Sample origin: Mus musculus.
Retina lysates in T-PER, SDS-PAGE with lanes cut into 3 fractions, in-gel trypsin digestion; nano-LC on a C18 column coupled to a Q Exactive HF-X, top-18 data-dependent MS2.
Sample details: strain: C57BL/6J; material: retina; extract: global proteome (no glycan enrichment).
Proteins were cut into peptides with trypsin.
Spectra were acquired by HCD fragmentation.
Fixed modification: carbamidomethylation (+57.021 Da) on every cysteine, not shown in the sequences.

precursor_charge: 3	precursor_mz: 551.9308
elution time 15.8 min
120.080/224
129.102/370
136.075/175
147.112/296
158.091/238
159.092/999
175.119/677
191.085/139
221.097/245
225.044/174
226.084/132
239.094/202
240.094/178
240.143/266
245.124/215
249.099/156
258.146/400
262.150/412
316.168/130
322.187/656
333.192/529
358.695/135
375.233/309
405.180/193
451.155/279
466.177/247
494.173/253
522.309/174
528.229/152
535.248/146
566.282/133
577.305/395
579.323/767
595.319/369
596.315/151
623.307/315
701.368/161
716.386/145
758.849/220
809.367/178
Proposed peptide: HEE(+14.02)RQDEHGFISR
P(correct): 40%
Competing matches: HE(+14.02)ERQDEHGFISR, probability 35%; HEERQD(+14.02)EHGFISR, probability 10%
Positional isomers that this scan does not fully resolve.
Species: Mus musculus
Measured neutral mass: 1652.771 Da
Fragment ions (first sequence): 579.323 [y_5] | 175.119 [y_1] | 262.150 [y_2] | 375.233 [y_3] | 158.091 [y_1-NH3] | 120.080 [imm(F)] | 758.849 [y_12++] | 245.124 [y_2-NH3] | 405.180 [b_6++] | 809.367 [b_6] | 522.309 [y_4] | 249.099 [b_2-H2O] | 716.386 [y_6] | 358.695 [y_6++]